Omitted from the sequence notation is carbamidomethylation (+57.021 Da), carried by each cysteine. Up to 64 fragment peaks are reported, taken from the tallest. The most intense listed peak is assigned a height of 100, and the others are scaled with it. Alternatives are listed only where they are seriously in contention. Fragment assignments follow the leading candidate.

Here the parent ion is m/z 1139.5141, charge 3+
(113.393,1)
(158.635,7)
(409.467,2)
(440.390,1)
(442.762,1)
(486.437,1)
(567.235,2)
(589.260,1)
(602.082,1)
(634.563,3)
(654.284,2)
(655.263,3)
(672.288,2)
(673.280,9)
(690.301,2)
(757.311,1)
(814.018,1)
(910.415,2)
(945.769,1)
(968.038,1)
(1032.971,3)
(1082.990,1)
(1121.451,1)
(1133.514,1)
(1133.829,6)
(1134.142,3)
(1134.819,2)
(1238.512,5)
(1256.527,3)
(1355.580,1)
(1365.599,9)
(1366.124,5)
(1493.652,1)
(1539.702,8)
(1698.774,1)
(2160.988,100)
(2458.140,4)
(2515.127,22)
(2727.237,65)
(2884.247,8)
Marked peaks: 567.235 = PDGPEA internal, 589.260 = b7, 672.288 = b8-H2O, 673.280 = b8-NH3, 690.301 = b8, 1133.514 = precursor-H2O 3+, 1133.829 = precursor-NH3 3+, 1238.512 = b14-H2O, 1256.527 = b14, 1355.580 = y27-NH3 2+, 1493.652 = y30 2+, 1539.702 = y14, 2160.988 = y21, 2458.140 = y24, 2515.127 = y25, 2727.237 = y27
Call: SAASNTGTPDGPEAPPGPDASPDASFGKQWSSSSR
Match confidence: tentative

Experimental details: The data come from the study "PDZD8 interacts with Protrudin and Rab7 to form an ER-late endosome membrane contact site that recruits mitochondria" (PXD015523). Organism: Homo sapiens. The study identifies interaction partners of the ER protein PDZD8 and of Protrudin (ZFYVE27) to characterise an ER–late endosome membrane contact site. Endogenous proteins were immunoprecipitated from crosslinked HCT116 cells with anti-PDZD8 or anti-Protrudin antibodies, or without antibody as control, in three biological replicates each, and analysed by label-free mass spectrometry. Protease used: trypsin. The data come from Q Exactive Plus. Multiply charged fragments may be listed at their singly charged m/z, since the data were charge-deconvoluted.